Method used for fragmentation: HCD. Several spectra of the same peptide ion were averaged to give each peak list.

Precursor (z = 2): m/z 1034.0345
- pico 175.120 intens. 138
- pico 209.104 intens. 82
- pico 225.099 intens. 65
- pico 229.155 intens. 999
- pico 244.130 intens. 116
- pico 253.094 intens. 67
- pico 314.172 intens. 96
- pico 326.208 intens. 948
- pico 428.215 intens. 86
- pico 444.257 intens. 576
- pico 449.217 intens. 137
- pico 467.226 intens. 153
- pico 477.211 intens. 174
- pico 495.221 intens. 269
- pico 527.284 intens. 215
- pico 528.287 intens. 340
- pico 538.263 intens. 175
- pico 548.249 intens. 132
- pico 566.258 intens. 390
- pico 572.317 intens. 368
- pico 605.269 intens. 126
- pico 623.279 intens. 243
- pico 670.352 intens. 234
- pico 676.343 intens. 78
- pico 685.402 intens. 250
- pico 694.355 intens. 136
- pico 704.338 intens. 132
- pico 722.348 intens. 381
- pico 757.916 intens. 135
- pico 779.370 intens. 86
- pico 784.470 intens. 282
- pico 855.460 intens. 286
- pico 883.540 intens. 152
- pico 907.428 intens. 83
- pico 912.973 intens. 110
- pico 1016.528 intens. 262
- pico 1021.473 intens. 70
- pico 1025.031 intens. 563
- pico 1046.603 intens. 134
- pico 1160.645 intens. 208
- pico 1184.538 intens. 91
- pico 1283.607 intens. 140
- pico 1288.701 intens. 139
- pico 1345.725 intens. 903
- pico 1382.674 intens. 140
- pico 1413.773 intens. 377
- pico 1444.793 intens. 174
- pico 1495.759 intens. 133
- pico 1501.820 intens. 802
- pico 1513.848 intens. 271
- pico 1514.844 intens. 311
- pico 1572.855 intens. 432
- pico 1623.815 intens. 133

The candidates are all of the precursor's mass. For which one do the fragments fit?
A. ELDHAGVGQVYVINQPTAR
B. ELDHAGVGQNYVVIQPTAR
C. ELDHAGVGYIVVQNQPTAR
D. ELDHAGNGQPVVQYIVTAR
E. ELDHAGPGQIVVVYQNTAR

Final answer: B, ELDHAGVGQNYVVIQPTAR. b and y ions matched: 19 for A, 27 for B, 17 for C, 9 for D and 9 for E.

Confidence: 0.99
Ion assignments: y1 +R 175.120, y4 +PTA 444.257, y5 +Q 572.317, y6 +I 685.402, y7 +V 784.470, y8 +V 883.540, y9 +Y 1046.603, y10 +N 1160.645, y11 +Q 1288.701, y12 +G 1345.725, y13 +V 1444.793, y14 +G 1501.820, y15 +A 1572.855, y16++ +H 855.460, y17++ +D 912.973, b4 495.221, b5 +A 566.258, b6 +G 623.279, b7 +V 722.348, b8 +G 779.370, b9 +Q 907.428, b10 +N 1021.473, b11 +Y 1184.538, b12 +V 1283.607, b13 +V 1382.674, b14 +I 1495.759, b15 +Q 1623.815, b4-H2O 477.211, b5-H2O 548.249, b6-H2O 605.269, b7-H2O 704.338, a4 467.226, a5 538.263, a7 694.355, precursor-H2O++ 1025.031, int HA 209.104, int DH-CO 225.099, int DH 253.094